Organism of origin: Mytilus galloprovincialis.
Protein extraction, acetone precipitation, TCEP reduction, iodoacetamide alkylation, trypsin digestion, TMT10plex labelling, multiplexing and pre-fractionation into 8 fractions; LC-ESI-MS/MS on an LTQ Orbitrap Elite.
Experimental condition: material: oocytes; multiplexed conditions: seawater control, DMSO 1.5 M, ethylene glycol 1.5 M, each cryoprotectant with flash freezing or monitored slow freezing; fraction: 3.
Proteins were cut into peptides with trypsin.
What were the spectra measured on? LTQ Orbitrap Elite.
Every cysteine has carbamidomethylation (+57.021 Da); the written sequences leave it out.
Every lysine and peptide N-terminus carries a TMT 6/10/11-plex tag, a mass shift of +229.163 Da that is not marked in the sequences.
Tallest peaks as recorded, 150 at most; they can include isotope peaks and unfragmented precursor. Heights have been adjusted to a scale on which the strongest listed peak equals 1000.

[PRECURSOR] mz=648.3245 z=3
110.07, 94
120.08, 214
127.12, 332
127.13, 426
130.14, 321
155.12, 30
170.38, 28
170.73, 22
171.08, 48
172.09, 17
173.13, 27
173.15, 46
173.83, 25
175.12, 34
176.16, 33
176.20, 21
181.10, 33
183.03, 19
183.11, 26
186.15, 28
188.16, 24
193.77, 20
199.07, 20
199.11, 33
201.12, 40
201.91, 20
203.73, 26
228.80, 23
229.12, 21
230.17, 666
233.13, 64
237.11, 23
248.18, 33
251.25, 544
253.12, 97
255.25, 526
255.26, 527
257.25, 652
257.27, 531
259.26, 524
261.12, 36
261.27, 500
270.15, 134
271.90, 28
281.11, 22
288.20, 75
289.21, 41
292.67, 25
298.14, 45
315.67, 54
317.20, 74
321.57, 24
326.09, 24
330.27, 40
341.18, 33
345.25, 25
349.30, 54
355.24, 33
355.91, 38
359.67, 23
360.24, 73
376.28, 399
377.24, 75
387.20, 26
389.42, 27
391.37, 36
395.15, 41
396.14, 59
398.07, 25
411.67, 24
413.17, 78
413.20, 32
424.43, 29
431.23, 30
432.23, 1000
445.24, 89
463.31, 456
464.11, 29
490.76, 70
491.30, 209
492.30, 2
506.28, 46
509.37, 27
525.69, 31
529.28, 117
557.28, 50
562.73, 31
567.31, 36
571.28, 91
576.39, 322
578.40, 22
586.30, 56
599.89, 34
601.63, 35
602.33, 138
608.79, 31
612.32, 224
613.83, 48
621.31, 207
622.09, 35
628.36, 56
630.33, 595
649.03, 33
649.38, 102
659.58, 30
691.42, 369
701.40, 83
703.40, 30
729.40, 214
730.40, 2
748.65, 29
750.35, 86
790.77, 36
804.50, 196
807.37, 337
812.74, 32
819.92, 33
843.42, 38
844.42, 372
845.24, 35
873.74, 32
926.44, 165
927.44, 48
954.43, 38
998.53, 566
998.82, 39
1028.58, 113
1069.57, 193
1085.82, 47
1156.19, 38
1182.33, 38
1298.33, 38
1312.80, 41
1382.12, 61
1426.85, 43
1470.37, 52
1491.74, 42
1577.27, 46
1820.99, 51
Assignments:
* 376.28 = y(1) +K
* 491.30 = y(2) +D
* 628.36 = y(3) +H
* 377.24 = b(1) +F
* 506.28 = b(2) +E
* 621.31 = b(3) +D
* 750.35 = b(4) +E
* 807.37 = b(5) +G
* 954.43 = b(6) +F
* 926.44 = a(6)
* 110.07 = H immonium
* 120.08 = F immonium
* 230.17 = intact tag
* 127.12 = reporter
* 127.13 = reporter
* 130.14 = reporter
* 492.30 = y(2) 13C
* 927.44 = a(6) 13C
Putative peptide: FEDEGFPYTHDK 90%
Modifications: only the fixed ones; Formula: C84[13C]8H129N17[15N]2O27; Calculated monoisotopic mass: 1941.9514 Da; Mass error: +0.1 ppm; Cleavages seen: 9 of 11; Protein's organism: Mytilus galloprovincialis; Order not fixed by the main ion series: P7-T9